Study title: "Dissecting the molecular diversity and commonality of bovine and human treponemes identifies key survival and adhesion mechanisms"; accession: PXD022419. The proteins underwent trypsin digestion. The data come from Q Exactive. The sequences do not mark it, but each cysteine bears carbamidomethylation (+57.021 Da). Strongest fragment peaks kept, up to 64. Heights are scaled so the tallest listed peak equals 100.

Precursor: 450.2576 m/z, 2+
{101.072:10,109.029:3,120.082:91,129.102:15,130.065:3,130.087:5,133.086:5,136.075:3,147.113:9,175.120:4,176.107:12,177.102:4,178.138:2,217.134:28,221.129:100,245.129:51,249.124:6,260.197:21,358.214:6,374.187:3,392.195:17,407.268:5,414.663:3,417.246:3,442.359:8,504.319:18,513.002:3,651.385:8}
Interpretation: TFFPFLK (99%)
PTMs: none
Monoisotopic mass: 898.4953 Da
Precursor mass error: +6.0 ppm
Intensity explained: 85%
Backbone bonds with an ion: 5 of 6
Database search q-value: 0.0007
Protein: Glycosyltransferase (FUT82_00125, A0A0B7GTY2)
Position in protein: 280-286
Observed mass: 898.501 Da
Residues the ladder does not order: T1-F2
Explained peaks: {"147.11": "y1", "260.20": "y2", "407.27": "y3", "504.32": "y4", "651.39": "y5", "249.12": "b2", "129.10": "y1-H2O", "130.09": "y1-NH3", "221.13": "a2", "217.13": "FP-CO internal", "245.13": "FP internal", "358.21": "PFL internal", "392.20": "FFP internal", "120.08": "imm(F)"}